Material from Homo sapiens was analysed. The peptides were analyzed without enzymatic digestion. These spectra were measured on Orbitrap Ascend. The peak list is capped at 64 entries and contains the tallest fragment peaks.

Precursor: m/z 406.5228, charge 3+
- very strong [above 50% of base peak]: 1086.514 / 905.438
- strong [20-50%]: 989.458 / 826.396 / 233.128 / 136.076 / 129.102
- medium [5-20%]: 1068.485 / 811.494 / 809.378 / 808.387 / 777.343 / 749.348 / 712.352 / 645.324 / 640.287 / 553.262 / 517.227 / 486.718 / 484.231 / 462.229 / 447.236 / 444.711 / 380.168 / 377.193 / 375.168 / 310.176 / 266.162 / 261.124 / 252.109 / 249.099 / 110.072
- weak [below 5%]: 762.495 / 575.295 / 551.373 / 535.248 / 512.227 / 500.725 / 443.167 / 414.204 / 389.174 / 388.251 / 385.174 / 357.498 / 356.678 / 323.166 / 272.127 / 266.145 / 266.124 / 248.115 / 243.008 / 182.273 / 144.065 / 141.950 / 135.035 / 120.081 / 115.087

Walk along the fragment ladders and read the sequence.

The precursor ion (m/z 406.5228, charge 3+) has a neutral mass of 1216.547 Da.

y ladder, starting at 19.018 for water plus a proton, read from the C-terminus:
y2 310.176: +291.158 = a gap, perhaps K + Y
y3 447.236: +137.060 = H
y4 575.295: +128.059 = Q
y5 712.352: +137.057 = H
y6 826.396: +114.044 = N
y7 989.458: +163.062 = Y
y8 1086.514: +97.056 = P
Step from the last y ion to MH+: 131.04 = M

From these steps alone: MPYNHQH<gap 291.158>.

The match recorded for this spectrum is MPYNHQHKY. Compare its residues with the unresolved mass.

291.158 = KY (calculated 291.158)
Whole peptide: calculated 1216.545 Da, measured 1216.547.

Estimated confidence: 99%
Matched peaks:
* 110.072 = immonium H
* 136.076 = immonium Y
* 233.128 = internal-PY-28
* 252.109 = internal-NH
* 261.124 = internal-PY
* 266.124 = internal-HQ
* 266.162 = internal-HK
* 310.176 = y2
* 356.678 = y5^2
* 375.168 = internal-PYN
* 380.168 = internal-NHQ
* 447.236 = y3
* 486.718 = y7-17^2
* 512.227 = internal-PYNH
* 517.227 = internal-NHQH
* 535.248 = y8-17^2
* 575.295 = y4
* 640.287 = internal-PYNHQ
* 712.352 = y5
* 777.343 = internal-PYNHQH
* 826.396 = y6
* 989.458 = y7
* 1086.514 = y8